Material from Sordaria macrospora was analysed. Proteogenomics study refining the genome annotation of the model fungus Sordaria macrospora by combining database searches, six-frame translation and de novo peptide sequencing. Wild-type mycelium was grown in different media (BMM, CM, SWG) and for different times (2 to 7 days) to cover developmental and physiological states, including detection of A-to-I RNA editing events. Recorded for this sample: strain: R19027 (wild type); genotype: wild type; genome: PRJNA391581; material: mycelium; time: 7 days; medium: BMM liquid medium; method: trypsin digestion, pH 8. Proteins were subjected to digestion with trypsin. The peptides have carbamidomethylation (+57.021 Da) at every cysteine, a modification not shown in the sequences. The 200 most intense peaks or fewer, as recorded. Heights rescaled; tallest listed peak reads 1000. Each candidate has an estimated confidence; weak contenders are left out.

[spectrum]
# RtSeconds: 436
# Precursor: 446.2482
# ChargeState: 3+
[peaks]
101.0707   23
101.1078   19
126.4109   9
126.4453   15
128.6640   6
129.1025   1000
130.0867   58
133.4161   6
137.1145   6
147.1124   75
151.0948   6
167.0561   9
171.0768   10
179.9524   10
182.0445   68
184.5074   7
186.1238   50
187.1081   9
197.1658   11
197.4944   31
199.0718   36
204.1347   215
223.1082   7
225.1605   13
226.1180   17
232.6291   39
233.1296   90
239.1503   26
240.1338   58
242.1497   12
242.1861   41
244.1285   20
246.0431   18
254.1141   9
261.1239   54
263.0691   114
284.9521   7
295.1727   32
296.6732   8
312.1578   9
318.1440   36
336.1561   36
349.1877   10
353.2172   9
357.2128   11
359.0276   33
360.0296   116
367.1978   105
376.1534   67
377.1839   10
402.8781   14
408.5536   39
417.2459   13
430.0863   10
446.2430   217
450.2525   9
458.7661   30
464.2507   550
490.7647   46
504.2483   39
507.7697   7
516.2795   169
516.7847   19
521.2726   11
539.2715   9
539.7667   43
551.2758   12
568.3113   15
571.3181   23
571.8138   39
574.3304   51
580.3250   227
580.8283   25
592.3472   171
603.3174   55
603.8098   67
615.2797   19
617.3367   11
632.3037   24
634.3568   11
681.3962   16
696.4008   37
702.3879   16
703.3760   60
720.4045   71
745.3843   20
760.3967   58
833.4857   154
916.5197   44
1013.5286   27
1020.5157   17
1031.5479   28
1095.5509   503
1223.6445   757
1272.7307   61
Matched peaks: {"147.1124": "y1 +K", "204.1347": "y2 +G", "367.1978": "y3 +Y", "464.2507": "y4 +P", "232.6291": "y4^2", "592.3472": "y5 +K", "296.6732": "y5^2", "720.4045": "y6 +Q", "833.4857": "y7 +L", "417.2459": "y7^2", "490.7647": "y8^2 +M(ox)", "1095.5509": "y9 +D", "1223.6445": "y10 +K", "408.5536": "y10^3", "242.1861": "b2 +IK", "357.2128": "b3 +D", "504.2483": "b4 +M(ox)", "617.3367": "b5 +L", "745.3843": "b6 +Q", "129.1025": "y1-H2O", "130.0867": "y1-NH3", "186.1238": "y2-H2O", "187.1081": "y2-NH3", "349.1877": "y3-H2O", "446.2430": "y4-H2O", "703.3760": "y6-NH3", "916.5197": "y8-CH4SO", "458.7661": "y8-CH4SO^2", "1031.5479": "y9-CH4SO", "539.2715": "y9-H2O^2", "539.7667": "y9-NH3^2", "603.3174": "y10-H2O^2", "603.8098": "y10-NH3^2", "225.1605": "b2-NH3", "681.3962": "b6-CH4SO", "233.1296": "internal PY-CO", "242.1497": "internal LQ", "244.1285": "internal KD", "261.1239": "internal PY", "263.0691": "internal DM(ox)", "318.1440": "internal PYG", "376.1534": "internal DM(ox)L", "101.0707": "Q immonium", "101.1078": "K immonium"}
Proposed sequence: IKDM(ox)LQKPYGK - 99%
Elemental formula: C60H101N15O17S
Calculated mass: 1335.7221 Da
Share of listed intensity explained: 77%
Bond coverage: 10 of 10
From protein: Hemerythrin-like domain-containing protein (SMACR_12124, A0A8S8ZZ56)
Residues: 140-150
Order not fixed by the main ion series: none